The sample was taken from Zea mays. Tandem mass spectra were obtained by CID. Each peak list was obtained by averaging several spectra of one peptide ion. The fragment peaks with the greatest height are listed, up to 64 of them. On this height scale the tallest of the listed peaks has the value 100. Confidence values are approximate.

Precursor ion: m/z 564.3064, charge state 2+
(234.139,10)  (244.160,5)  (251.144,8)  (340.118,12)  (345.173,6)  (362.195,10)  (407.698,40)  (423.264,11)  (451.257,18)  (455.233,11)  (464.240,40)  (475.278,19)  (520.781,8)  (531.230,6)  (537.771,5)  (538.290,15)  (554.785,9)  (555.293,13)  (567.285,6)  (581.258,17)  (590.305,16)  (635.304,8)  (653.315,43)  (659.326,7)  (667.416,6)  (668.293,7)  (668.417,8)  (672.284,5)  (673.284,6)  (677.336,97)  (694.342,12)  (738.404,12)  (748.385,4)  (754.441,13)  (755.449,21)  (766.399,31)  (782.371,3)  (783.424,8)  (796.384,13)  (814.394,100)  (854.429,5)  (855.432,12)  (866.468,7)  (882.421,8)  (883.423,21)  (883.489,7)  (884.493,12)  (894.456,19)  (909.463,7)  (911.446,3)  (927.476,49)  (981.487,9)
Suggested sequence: SILHSDIQSK (prob. 0.99)
Calculated monoisotopic mass: 1126.5982 Da
Matched intensity: 76%
Interpreted peaks:
234.139: y2+
251.144: int(LH)
340.118: int(HSD)
345.173: y3-NH3+
362.195: y3+
407.698: y7++
423.264: a4+
451.257: b4+
455.233: y8-H2O++
464.240: y8++
475.278: y4+
520.781: y9++
538.290: b5+
555.293: prec-H2O++
590.305: y5+
635.304: b6-H2O+
653.315: b6+
659.326: y6-H2O+
677.336: y6+
738.404: a7+
748.385: b7-H2O+
766.399: b7+
796.384: y7-H2O+
814.394: y7+
866.468: a8+
894.456: b8+
909.463: y8-H2O+
927.476: y8+
981.487: b9+